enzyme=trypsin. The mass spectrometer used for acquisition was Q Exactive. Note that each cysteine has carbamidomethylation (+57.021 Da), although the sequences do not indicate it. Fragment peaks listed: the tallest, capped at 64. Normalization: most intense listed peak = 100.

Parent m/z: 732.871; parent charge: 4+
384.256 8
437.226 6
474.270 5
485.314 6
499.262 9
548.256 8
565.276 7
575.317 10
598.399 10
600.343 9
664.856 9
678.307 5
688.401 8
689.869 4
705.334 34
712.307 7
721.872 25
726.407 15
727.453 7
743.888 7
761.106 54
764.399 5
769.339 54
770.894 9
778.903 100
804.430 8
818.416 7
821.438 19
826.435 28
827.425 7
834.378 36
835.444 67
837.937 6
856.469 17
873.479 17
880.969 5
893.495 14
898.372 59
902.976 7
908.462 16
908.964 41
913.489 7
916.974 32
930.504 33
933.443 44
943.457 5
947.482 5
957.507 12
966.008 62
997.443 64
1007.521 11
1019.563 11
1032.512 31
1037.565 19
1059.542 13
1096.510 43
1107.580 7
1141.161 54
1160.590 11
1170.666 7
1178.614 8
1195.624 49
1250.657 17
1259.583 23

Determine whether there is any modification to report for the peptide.
Yes, the peptide carries oxidation on M22.

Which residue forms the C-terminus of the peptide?
R (arginine).

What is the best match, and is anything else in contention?
1. KGVVTLEEGKSAENNLYVVEGM[Oxidation]QFDR | confident

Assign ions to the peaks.
565.276 = y4 | 712.307 = y5 | 769.339 = y6 | 898.372 = y7 | 997.443 = y8 | 1096.510 = y9 | 1259.583 = y10 | 384.256 = b4 | 485.314 = b5 | 598.399 = b6 | 856.469 = b8 | 913.489 = b9 | 600.343 = b12 2+ | 664.856 = b13 2+ | 721.872 = b14 2+ | 778.903 = b15 2+ | 835.444 = b16 2+ | 916.974 = b17 2+ | 548.256 = y4-NH3 | 705.334 = y6-CH4SO | 834.378 = y7-CH4SO | 933.443 = y8-CH4SO | 1032.512 = y9-CH4SO | 678.307 = y11-NH3 2+ | 826.435 = b16-H2O 2+ | 908.462 = b17-NH3 2+ | 957.507 = b18-H2O 2+ | 1007.521 = b19-NH3 2+